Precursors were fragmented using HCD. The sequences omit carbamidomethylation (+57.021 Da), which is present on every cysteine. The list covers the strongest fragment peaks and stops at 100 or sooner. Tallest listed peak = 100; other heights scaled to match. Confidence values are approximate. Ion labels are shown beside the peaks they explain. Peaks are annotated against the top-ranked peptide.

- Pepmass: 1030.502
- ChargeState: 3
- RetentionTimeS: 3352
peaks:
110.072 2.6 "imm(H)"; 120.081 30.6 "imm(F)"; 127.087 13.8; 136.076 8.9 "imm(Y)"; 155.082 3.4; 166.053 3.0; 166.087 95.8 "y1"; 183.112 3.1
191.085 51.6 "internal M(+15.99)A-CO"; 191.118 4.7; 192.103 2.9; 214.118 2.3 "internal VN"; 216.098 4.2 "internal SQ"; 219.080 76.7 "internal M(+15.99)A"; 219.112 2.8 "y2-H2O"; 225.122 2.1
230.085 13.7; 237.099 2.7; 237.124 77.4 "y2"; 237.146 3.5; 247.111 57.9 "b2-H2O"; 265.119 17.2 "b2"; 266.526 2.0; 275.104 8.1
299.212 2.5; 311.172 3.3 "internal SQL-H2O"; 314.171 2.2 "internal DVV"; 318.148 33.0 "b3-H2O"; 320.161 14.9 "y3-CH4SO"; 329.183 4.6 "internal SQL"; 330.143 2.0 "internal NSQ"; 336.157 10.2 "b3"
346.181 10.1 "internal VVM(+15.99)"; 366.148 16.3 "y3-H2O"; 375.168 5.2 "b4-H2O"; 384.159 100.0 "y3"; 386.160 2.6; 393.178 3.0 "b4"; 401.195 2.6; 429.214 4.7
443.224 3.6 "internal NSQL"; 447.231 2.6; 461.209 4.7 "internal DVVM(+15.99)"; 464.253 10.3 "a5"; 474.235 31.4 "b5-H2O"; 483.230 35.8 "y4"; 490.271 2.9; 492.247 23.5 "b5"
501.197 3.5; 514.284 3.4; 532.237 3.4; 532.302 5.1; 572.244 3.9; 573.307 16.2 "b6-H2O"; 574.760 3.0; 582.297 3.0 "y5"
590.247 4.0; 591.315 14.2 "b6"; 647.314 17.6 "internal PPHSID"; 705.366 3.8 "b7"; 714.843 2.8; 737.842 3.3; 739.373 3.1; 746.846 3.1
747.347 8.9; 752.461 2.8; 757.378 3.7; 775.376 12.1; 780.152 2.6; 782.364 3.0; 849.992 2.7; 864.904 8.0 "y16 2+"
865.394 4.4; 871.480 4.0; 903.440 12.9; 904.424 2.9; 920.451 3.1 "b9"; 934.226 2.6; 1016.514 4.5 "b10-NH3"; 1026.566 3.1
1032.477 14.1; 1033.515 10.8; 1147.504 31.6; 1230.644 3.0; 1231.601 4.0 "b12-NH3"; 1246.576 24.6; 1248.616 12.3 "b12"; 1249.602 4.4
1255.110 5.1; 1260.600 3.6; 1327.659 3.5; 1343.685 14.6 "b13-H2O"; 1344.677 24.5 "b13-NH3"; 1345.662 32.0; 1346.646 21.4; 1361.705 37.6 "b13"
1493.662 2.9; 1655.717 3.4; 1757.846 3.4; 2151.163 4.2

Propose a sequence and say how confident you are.
TYAGVVNSQLSQLPPHSIDQGAEDVVM(+15.99)AF
Confidence: near certain
Could also be: n/a